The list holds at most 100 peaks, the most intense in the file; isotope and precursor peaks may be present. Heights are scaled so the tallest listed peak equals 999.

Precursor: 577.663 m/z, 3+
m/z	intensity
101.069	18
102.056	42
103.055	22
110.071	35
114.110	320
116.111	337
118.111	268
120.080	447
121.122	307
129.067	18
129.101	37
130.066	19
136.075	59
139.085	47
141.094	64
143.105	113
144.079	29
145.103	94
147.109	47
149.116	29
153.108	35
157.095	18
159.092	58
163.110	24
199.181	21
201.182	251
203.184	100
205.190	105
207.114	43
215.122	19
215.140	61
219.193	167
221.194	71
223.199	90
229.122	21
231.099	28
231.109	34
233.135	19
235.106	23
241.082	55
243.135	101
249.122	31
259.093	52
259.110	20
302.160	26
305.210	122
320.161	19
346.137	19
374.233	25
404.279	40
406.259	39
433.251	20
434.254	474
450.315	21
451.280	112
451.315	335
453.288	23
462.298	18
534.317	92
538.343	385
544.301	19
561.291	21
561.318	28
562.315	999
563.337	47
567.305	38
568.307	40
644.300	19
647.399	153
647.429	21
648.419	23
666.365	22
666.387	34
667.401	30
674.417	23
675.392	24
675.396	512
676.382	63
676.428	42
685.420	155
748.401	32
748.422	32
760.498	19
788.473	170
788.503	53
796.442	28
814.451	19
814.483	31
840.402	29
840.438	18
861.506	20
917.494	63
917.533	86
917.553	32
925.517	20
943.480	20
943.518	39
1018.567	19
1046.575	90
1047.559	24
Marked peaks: imm Q (101.07) | imm E (102.06) | reporter ion (114.11) | reporter ion (116.11) | reporter ion (118.11) | reporter ion (121.12) | FS-CO internal (207.11) | LE-CO internal (215.14) | EE-CO internal (231.10) | FS internal (235.11) | EE-H2O internal (241.08) | LE internal (243.14) | EE internal (259.09) | cleaved tag (305.21) | a(1) (406.26) | y(8)(3+) (433.25) | b(1) (434.25) | y(1) (451.32) | a(2) (534.32) | y(2) (538.34) | b(2)-H2O (544.30) | b(2) (562.32) | a(3) (647.40) | y(3)-H2O (667.40) | b(3) (675.40) | y(3) (685.42) | b(4) (788.47) | y(4)-H2O (796.44) | y(4) (814.45) | b(5) (917.53) | y(5) (943.52) | a(6) (1018.57) | b(6) (1046.58)
Proposed peptide: (itraq8)-EQILEEFSK(itraq8) (99%)
Modifications: an iTRAQ 8-plex tag on the N-terminus and an iTRAQ 8-plex tag on K9 | Explained intensity: 62% | Cleavages seen: 8 of 8 | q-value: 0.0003 | Protein match: Synaptotagmin binding cytoplasmic RNA interacting protein (SYNCRIP, A0ABI7Y5X3) | Residues: 269-277

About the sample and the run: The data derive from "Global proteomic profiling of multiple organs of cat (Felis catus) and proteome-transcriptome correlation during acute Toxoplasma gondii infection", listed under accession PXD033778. The analysed material came from Felis catus. Sample conditions: time: 7 days post-infection. Enzyme: trypsin. The data come from TripleTOF 5600.